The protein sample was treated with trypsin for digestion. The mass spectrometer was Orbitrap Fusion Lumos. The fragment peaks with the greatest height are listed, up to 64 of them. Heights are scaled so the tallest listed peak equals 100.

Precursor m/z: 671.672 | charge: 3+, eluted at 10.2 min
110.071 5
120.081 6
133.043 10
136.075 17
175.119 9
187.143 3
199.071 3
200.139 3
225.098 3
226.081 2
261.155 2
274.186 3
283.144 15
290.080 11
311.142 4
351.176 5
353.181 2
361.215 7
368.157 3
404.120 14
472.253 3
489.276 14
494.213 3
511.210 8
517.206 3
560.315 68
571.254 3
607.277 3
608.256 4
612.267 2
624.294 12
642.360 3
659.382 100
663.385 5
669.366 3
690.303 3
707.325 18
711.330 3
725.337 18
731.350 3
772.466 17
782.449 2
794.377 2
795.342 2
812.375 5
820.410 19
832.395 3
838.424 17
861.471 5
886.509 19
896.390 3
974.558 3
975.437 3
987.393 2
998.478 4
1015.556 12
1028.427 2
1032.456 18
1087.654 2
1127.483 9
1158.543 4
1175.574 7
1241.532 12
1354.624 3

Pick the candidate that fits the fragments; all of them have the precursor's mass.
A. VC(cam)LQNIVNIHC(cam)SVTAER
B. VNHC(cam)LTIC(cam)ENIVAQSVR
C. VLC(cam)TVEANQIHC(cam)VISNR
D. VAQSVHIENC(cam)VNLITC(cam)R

Answer: B (VNHC(cam)LTIC(cam)ENIVAQSVR). Ion matches (b and y): 1 for A, 18 for B, 2 for C and 1 for D.

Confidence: 0.99
What each peak is: 110.071 H immonium | 133.043 C(cam) immonium | 175.119 y1 | 274.186 y2 | 290.080 C(cam)E internal | 351.176 b3 | 361.215 y3 | 404.120 C(cam)EN internal | 472.253 y4-NH3 | 489.276 y4 | 511.210 b4 | 517.206 IC(cam)EN internal | 560.315 y5 | 612.267 b10-H2O^2 | 624.294 b5 | 642.360 y6-NH3 | 659.382 y6 | 707.325 b6-H2O | 725.337 b6 | 772.466 y7 | 820.410 b7-H2O | 838.424 b7 | 886.509 y8 | 1015.556 y9 | 1127.483 b9 | 1158.543 y10-NH3 | 1175.574 y10 | 1241.532 b10 | 1354.624 b11